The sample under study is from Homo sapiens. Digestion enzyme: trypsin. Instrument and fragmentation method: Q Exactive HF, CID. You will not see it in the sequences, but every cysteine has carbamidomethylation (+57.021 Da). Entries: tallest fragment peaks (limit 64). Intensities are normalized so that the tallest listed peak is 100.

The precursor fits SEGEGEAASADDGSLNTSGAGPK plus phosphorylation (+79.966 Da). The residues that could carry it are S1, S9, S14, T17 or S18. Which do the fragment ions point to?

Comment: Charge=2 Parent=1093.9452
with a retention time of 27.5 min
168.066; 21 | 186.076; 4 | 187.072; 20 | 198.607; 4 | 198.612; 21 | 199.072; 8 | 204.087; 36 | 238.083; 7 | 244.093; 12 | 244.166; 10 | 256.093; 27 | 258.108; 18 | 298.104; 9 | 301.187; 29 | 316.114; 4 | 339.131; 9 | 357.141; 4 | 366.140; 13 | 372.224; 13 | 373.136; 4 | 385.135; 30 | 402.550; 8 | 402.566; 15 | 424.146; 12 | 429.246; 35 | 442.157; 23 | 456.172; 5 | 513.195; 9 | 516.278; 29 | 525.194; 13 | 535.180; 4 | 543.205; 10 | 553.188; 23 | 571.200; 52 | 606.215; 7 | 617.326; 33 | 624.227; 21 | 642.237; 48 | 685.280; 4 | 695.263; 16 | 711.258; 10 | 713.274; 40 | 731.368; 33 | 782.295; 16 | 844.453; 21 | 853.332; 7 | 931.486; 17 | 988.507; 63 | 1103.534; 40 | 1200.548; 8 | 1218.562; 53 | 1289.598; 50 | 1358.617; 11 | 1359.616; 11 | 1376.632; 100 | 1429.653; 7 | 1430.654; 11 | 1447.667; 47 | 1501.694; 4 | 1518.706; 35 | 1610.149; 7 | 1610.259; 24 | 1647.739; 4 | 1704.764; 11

The site of modification is S1; the peptide is S(ph)EGEGEAASADDGSLNTSGAGPK. The modification must be on S1, not on S9, to fit y15 at 1376.632, y16 at 1447.667 and y17 at 1518.706. Take y11 at 988.507, y13 at 1218.562 and y15 at 1376.632: this evidence fits S1 and not S14. Looking at y11 at 988.507, y13 at 1218.562 and y15 at 1376.632, the match is with S1, not with T17.

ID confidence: confident
Labelled peaks: internal EG = 187.072; b2-98 = 199.072; internal GEG = 244.093; y2 = 244.166; b3-98 = 256.093; internal GEA = 258.108; internal EGE-18 = 298.104; y3 = 301.187; internal EGE = 316.114; y4 = 372.224; internal EGEG = 373.136; b4-98 = 385.135; y5 = 429.246; b5-98 = 442.157; y6 = 516.278; b6-98 = 571.200; y7 = 617.326; b7-98 = 642.237; b8-98 = 713.274; y8 = 731.368; y9 = 844.453; y10 = 931.486; y11 = 988.507; y12 = 1103.534; y13-18 = 1200.548; y13 = 1218.562; y14 = 1289.598; y15-18 = 1358.617; y15-18 13C = 1359.616; y15 = 1376.632; y16-18 = 1429.653; y16-18 13C = 1430.654; y16 = 1447.667; y17 = 1518.706; y18 = 1647.739; y19 = 1704.764